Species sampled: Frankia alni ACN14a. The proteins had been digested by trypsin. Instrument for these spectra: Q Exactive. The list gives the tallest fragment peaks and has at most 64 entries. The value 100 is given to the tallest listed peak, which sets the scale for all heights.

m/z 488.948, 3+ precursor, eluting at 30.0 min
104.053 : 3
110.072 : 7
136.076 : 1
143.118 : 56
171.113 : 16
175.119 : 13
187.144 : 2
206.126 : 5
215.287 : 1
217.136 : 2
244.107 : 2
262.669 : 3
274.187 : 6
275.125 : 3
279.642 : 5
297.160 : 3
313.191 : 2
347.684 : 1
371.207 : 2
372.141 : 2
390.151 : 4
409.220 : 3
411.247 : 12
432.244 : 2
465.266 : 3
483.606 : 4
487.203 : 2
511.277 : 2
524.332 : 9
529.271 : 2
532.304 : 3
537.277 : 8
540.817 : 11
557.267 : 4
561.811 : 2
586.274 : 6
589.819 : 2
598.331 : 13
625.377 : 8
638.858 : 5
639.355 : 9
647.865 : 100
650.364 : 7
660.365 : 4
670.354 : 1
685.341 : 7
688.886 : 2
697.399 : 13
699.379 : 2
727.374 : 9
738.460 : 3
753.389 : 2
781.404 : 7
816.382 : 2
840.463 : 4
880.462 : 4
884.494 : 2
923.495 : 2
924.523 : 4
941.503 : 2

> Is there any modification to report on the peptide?
Nope.

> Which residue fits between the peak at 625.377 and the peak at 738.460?
The gap amounts to 113.083; the matching residue is leucine or isoleucine (L/I) at residue mass 113.084.

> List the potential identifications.
AVVDRGELTLHVR, probability 0.99

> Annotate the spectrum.
647.865 [y11^2+]; 143.118 [a2]; 171.113 [b2]; 598.331 [b6]; 175.119 [y1]; 697.399 [y12^2+]; 411.247 [y3]; 540.817 [y9^2+]; 524.332 [y4]; 727.374 [b7]; 639.355 [y11-NH3^2+]; 625.377 [y5]; 110.072 [immonium H]; 274.187 [y2]; 638.858 [y11-H2O^2+]; 206.126 [y3^2+]; 840.463 [b8]; 924.523 [y8]; 465.266 [y12^3+]; 262.669 [y4^2+]; 532.304 [y9-NH3^2+]; 738.460 [y6]; 941.503 [b9]; 923.495 [b9-H2O]; 432.244 [y11^3+]; 313.191 [y5^2+]; 371.207 [internal VDR]; 699.379 [a7]; 589.819 [y10-NH3^2+]; 688.886 [y12-NH3^2+]
Likely co-fragmented peptide: HHDPVVMIQAYR [z=3] - 275.125 [b2]; 390.151 [b3]; 409.220 [y3]; 487.203 [b4]; 537.277 [y4]; 586.274 [b5]; 650.364 [y5]; 685.341 [b6]; 781.404 [y6]; 816.382 [b7]